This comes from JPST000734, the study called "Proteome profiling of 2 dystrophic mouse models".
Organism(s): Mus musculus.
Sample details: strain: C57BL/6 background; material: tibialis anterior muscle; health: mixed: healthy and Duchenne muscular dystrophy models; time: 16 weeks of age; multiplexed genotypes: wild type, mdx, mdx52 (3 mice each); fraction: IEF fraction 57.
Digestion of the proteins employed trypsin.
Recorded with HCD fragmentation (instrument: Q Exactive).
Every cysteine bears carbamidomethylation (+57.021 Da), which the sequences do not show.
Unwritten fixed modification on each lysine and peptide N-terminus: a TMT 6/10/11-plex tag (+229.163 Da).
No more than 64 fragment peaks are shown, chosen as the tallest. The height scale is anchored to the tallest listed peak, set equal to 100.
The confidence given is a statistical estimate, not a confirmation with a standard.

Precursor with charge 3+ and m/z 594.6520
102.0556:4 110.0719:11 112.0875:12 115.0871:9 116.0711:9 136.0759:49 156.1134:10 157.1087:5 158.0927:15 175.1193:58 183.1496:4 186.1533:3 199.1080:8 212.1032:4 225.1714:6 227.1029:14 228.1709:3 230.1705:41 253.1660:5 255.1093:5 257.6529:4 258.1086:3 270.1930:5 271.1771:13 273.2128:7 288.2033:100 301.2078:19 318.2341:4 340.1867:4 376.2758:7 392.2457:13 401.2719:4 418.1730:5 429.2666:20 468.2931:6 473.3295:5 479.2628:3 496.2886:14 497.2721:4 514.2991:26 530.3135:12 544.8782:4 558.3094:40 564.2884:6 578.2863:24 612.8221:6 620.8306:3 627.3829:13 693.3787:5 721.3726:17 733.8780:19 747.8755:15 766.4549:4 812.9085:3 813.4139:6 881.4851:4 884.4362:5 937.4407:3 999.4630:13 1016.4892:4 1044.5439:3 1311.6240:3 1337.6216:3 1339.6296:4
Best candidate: AQEYYDRIPELR
Probability correct: 99%
Calculated monoisotopic mass: 1780.9311 Da
Precursor error: +1.7 ppm
Residues whose order the peaks leave open: P9-E10
Labelled peaks: 288.20 is y2+; 175.12 is y1+; 136.08 is immonium Y; 230.17 is tag ion; 558.31 is b3+; 514.30 is y4+; 578.29 is b7++; 429.27 is b2+; 301.21 is b1+; 721.37 is b4+; 158.09 is y1-NH3+; 747.88 is b10++; 227.10 is PE internal; 496.29 is y4-H2O+; 271.18 is y2-NH3+; 999.46 is b6+; 627.38 is y5+; 392.25 is y6++; 112.09 is immonium R-NH3; 530.31 is a3+; 199.11 is PE-CO internal; 273.21 is a1+; 612.82 is y9++; 270.19 is y2-H2O+; 157.11 is y1-H2O+; 693.38 is a4+; 884.44 is b5+; 497.27 is y4-NH3+; 102.06 is immonium E; 881.49 is y7-NH3+; 340.19 is IPE internal; 401.27 is a2+; 257.65 is y4++; 766.45 is y6-NH3+; 258.11 is QE internal; 1044.54 is y8-NH3+